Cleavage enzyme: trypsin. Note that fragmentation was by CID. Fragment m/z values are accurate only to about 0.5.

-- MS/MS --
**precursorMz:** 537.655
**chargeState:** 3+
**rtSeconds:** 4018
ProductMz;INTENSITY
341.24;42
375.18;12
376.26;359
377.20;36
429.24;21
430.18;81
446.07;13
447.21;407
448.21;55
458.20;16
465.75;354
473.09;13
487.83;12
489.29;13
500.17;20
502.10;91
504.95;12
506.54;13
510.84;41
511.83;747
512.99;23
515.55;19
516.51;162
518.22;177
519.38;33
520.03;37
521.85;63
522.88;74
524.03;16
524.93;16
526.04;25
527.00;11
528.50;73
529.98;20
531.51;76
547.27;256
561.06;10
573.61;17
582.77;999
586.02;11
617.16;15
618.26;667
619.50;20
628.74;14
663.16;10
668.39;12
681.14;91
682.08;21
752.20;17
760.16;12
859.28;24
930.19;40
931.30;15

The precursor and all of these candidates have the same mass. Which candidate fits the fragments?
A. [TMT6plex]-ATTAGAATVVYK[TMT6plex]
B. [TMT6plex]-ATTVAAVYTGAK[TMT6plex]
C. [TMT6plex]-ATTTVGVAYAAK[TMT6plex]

C: [TMT6plex]-ATTTVGVAYAAK[TMT6plex].

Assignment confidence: 99%
What each peak is: 341.24 y4 2+, 376.26 y1, 377.20 y1 13C, 429.24 y2-H2O, 430.18 b7 2+ or y2-NH3, 447.21 y2, 448.21 y2 13C, 465.75 b8 2+, 500.17 y3-H2O, 518.22 y3, 519.38 y3 13C, 547.27 b9 2+, 582.77 b10 2+, 618.26 b11 2+, 681.14 y4, 682.08 y4 13C, 859.28 b7